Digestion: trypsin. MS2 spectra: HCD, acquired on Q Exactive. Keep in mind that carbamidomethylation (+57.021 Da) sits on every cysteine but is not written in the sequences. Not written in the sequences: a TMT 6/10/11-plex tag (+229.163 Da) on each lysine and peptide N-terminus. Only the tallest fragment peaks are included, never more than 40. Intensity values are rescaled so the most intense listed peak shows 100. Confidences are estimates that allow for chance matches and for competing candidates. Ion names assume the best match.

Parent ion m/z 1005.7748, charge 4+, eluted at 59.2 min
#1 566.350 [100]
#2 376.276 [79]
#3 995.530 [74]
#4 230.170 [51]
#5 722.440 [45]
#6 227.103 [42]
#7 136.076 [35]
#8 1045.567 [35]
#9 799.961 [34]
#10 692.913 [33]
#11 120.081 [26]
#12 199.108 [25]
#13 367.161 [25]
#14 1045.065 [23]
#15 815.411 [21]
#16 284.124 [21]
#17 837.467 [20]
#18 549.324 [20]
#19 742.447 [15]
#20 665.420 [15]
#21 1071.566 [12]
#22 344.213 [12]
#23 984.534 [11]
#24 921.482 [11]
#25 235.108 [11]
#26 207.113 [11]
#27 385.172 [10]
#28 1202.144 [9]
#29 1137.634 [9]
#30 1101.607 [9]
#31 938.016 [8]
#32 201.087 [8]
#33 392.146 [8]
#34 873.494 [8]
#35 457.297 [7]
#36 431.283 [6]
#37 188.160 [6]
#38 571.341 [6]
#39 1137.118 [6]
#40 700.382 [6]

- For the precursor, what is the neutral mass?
  The m/z less the proton mass (1.00728), all multiplied by 4, is 4019.070 Da.

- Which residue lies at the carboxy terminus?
  The residue is lysine (K).

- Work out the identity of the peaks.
  immonium F: 120.081
immonium Y: 136.076
int EP-CO: 199.108
int AE: 201.087
int SF-CO: 207.113
int EP: 227.103
tag ion: 230.170
int SF: 235.108
int PEG: 284.124
b1: 344.213
y1: 376.276
int PEGT: 385.172
int DFE: 392.146
b2: 457.297
y2-NH3: 549.324
y2: 566.350
b3: 571.341
y3: 665.420
b8++: 692.913
b4: 700.382
y4: 722.440
b9++: 742.447
b10++: 799.961
b5: 815.411
y5: 837.467
b11++: 873.494
b12++: 938.016
y6: 984.534
b13++: 995.530
b14++: 1045.065
b14++ isotope: 1045.567
y7: 1071.566
b15++: 1101.607
b16++: 1137.118

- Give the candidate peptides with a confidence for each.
  NINEDIVKVDFEDVIAEPEGTYSFDGVW[+3.9949]K, probability 0.90

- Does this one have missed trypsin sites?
  1 altogether: after K8.